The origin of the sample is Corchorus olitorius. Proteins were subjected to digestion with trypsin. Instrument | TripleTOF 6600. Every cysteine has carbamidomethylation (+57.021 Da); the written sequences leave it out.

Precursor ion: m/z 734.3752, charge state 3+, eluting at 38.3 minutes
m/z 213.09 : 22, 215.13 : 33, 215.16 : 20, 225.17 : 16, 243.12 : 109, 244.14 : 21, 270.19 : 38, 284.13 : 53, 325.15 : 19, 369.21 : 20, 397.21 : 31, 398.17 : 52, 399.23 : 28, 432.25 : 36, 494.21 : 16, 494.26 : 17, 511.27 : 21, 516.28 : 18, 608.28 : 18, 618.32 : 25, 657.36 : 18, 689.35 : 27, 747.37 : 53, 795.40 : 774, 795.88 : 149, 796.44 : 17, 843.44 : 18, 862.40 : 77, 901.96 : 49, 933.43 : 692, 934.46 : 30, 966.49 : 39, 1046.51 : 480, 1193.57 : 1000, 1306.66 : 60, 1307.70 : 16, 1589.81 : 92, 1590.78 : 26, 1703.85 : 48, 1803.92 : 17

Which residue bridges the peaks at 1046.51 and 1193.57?
Spacing 147.06 -> phenylalanine (F), residue mass 147.07.

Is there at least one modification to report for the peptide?
No reportable modification.

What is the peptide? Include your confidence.
GVIEVNPDALFLADEADKER
Confidence: 99%

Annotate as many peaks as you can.
| m/z | ion |
|---|---|
| 213.09 | internal PD |
| 270.19 | b3 |
| 397.21 | internal PDAL |
| 398.17 | internal NPDA |
| 399.23 | b4 |
| 432.25 | y3 |
| 618.32 | y5 |
| 657.36 | internal PDALFL |
| 689.35 | y12²⁺ |
| 747.37 | y6 |
| 795.40 | y14²⁺ |
| 843.44 | y15-H2O²⁺ |
| 862.40 | y7 |
| 901.96 | y16²⁺ |
| 933.43 | y8 |
| 966.49 | y17²⁺ |
| 1046.51 | y9 |
| 1193.57 | y10 |
| 1306.66 | y11 |
| 1589.81 | y14 |
| 1703.85 | y15 |

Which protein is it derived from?
Amidase (COLO4_17269, A0A1R3JDF8), residues 77 to 96.

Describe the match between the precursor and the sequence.
The deviation from the calculated m/z of 734.3743 is +1.2 ppm.